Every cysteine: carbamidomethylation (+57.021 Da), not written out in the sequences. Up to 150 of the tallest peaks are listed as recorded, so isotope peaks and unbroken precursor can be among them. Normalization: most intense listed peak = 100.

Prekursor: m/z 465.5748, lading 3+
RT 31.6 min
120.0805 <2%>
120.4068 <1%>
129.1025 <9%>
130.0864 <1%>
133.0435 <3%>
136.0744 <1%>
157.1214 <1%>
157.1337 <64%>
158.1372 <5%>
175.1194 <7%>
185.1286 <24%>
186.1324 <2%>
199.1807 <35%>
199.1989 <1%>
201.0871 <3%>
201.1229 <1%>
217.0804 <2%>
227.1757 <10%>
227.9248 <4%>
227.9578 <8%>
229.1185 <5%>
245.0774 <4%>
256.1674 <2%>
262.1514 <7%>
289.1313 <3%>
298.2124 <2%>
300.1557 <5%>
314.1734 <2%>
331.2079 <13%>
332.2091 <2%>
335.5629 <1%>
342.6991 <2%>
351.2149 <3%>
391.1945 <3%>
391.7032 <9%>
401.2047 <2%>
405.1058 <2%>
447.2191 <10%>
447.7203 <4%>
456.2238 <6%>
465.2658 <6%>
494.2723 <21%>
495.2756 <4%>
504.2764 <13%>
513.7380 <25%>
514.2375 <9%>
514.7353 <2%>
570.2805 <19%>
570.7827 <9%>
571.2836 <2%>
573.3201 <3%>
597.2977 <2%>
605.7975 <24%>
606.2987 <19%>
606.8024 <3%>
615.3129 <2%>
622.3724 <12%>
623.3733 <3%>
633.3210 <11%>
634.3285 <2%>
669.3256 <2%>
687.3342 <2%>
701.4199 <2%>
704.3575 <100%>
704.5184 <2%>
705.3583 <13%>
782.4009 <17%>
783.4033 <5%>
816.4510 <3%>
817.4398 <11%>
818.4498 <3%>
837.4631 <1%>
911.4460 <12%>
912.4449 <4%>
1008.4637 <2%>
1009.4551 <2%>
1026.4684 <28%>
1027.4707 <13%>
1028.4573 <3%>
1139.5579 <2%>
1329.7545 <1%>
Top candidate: ALALDECKYGVR
Est. probability: 0.99
Chemical formula: C60H99N17O19S
Monoisotopic mass: 1393.7024 Da
Error: +0.1 ppm
Share of listed intensity explained: 59%
From protein: Dehydrogenase/reductase SDR family member 4 (HSD17B14, G5BAH2)
Residues: 167-178
Neutral mass: 1393.703 Da
Residues the ladder does not order: A1-L2, G10-V11
Identified fragments:
immonium C(cam)	133.04
immonium Y	136.07
a2	157.13
a2 isotope	158.14
y1	175.12
b2	185.13
b2 isotope	186.13
int(LD-CO)	201.12
int(DE-CO)	217.08
int(LD)	229.12
int(DE)	245.08
b3	256.17
int(CK)	289.13
int(ALD)	300.16
y3	331.21
y3 isotope	332.21
y6++	391.70
int(DEC)	405.11
y7-H2O++	447.22
y7-H2O++ isotope	447.72
y7++	456.22
y4	494.27
y4 isotope	495.28
y8++	513.74
y8++ isotope	514.24
y8++ 2nd isotope	514.74
y9++	570.28
y9++ isotope	570.78
y9++ 2nd isotope	571.28
y10++	605.80
y10++ isotope	606.30
y10++ 2nd isotope	606.80
y5	622.37
y5 isotope	623.37
y6	782.40
y6 isotope	783.40
y7	911.45
y7 isotope	912.44
y8-H2O	1008.46
y8	1026.47
y8 isotope	1027.47
y9	1139.56
Apparently also in the isolation window: LIAELESR (2+, m/z 465.77): b2 227.18, y2 262.15, b3 298.21, y3 391.19, y4 504.28, y5 633.32, y6 704.36, y7 817.44

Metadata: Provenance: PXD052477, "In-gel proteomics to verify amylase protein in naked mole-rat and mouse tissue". Organisms in this study: Mus musculus and Heterocephalus glaber. Conditions of this sample: extract: in-gel tryptic digest. Digestion was done with trypsin. Instrument: Orbitrap Exploris 480; fragmentation: HCD.